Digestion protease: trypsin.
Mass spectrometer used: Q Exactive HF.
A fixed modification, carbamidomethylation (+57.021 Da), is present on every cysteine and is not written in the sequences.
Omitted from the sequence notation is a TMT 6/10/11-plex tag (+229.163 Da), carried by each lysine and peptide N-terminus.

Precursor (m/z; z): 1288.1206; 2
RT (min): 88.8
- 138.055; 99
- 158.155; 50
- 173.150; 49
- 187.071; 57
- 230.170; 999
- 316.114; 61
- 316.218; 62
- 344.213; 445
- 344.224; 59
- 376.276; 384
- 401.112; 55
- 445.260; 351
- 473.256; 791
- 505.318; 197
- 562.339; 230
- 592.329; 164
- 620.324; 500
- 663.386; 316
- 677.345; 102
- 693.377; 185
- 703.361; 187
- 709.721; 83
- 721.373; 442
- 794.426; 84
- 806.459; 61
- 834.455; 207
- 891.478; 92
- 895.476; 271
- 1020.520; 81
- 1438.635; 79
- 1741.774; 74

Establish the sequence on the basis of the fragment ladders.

Since the precursor at m/z 1288.1206 has charge 2+, its neutral mass is 2574.227 Da.

y series, read from the C-terminus, beginning at water plus a proton (19.018):
y1 376.276: +357.258 = K(+229.16)
y2 505.318: +129.042 = E
y3 562.339: +57.021 = G
y4 663.386: +101.047 = T
y5 794.426: +131.040 = M
y6 895.476: +101.050 = T
y? 1741.774: +846.298 = an unassigned stretch
Between the last y ion and the whole peptide (MH+): 833.46 = an unassigned stretch

b-ion ladder, read starting at the N-terminus, from a single proton (1.007):
b1 344.213: +343.206 = N with the terminal +229.16
b2 473.256: +129.043 = E
b3 620.324: +147.068 = F
b4 721.373: +101.049 = T
b5 834.455: +113.082 = L/I
b6 891.478: +57.023 = G
b7 1020.520: +129.042 = E
b? 1438.635: +418.115 = an unassigned stretch

Across the two ladders, b 1438.635 to the complement of y 895.476: 242.13 = a gap, perhaps E + L/I

Putting the steps together: NEFTLGE[418.115][242.13]TMTGEK. This is not a full sequence. L stands for leucine or isoleucine, which have the same mass.

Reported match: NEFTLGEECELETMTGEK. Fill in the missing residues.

418.115 Da is EC(cam)E, whose residues add up to 418.116.
242.13 Da is LE, whose residues add up to 242.127.
The whole peptide comes to 2574.224 Da, against 2574.227 measured.

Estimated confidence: high
Interpreted peaks: y_1 376.276, y_2 505.318, y_3 562.339, y_4 663.386, y_5 794.426, y_6 895.476, y_13 1741.774, b_1 344.213, b_2 473.256, b_3 620.324, b_4 721.373, b_5 834.455, b_6 891.478, b_7 1020.520, b_10 1438.635, b_4-H2O 703.361, a_1 316.218, a_2 445.260, a_3 592.329, a_4 693.377, a_5 806.459, internal GE 187.071, internal GEE 316.114, intact tag 230.170